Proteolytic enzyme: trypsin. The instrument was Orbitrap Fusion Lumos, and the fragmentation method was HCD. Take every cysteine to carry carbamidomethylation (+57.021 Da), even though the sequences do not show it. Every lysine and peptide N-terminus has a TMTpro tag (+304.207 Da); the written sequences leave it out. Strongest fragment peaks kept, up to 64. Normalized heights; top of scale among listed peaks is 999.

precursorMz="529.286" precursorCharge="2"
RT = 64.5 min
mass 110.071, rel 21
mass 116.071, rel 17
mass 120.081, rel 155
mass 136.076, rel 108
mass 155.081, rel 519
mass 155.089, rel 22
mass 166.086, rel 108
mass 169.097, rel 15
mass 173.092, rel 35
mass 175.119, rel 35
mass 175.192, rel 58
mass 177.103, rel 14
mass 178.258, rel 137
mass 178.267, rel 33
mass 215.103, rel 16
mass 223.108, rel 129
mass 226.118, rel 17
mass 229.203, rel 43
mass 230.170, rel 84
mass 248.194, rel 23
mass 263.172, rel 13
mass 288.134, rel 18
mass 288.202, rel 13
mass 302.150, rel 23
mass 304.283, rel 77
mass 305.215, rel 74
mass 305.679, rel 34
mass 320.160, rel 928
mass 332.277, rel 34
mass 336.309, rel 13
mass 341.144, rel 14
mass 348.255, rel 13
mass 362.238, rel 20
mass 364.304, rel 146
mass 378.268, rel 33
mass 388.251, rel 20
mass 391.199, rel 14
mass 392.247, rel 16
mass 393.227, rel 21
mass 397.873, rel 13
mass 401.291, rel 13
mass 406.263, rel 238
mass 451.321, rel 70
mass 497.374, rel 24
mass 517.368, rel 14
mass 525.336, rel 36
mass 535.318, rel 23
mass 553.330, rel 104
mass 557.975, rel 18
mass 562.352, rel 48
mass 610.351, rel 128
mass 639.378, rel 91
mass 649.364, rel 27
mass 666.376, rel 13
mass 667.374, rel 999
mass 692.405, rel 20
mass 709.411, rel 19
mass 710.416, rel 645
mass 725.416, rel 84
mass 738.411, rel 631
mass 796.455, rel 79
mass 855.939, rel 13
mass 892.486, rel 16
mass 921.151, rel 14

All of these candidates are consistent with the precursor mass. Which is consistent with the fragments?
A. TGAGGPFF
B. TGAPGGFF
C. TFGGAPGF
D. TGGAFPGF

C fits best. Count of matched b and y ions: 3 for A, 3 for B, 10 for C and 6 for D.

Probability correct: 99%
Peak annotations:
- 120.08: imm. F
- 155.08: int PG
- 166.09: y1
- 169.10: int AP
- 223.11: y2
- 226.12: int GAP
- 302.15: y3-H2O
- 305.22: intact tag
- 320.16: y3
- 378.27: a1
- 391.20: y4
- 406.26: b1
- 525.34: a2
- 535.32: b2-H2O
- 553.33: b2
- 610.35: b3
- 639.38: a4
- 649.36: b4-H2O
- 667.37: b4
- 710.42: a5
- 738.41: b5
- 892.49: b7